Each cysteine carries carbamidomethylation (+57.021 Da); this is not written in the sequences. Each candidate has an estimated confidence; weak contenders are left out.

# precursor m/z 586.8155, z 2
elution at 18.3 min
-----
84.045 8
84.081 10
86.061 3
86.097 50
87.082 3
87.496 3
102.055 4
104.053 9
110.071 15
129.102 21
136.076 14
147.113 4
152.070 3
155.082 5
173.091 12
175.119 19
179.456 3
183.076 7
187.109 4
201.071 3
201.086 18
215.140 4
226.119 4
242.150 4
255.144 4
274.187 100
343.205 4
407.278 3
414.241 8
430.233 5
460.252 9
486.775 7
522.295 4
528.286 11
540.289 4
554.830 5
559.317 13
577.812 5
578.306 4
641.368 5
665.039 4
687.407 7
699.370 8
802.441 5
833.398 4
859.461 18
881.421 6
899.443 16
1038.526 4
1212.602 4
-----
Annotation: 84.05 -> Imm-E-H2O, 84.08 -> Imm-K-NH3, 86.10 -> Imm-L/I, 102.06 -> a1, 173.09 -> a2, 175.12 -> y1, 183.08 -> b2-H2O, 201.09 -> b2, 242.15 -> ALG internal, 274.19 -> y2, 430.23 -> y8^2, 460.25 -> y4, 486.78 -> y9^2, 522.30 -> y10^2, 559.32 -> y5, 577.81 -> parent-H2O^2, 578.31 -> parent-NH3^2, 687.41 -> y6, 802.44 -> y7, 859.46 -> y8, 881.42 -> b9-H2O, 899.44 -> b9
Putative peptide: EALGDKVADVR
Chance of being right: 0.99
Modified residues: none
Calculated mass: 1171.6197 Da
Precursor mass error: -2.8 ppm
Intensity explained: 66%
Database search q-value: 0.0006
From protein: Chaperone protein HtpG (htpG, E6MI20)
Location: 531-541
Taxon: Pseudoramibacter alactolyticus
Neutral mass: 1171.616 Da

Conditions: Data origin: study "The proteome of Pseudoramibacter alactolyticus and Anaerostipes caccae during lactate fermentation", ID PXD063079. The study's record names Anaerostipes caccae and Pseudoramibacter alactolyticus. Experimental condition: material: cells; time: mid-exponential phase. Digest: trypsin. For these measurements the instrument was Q Exactive and fragmentation was done by HCD.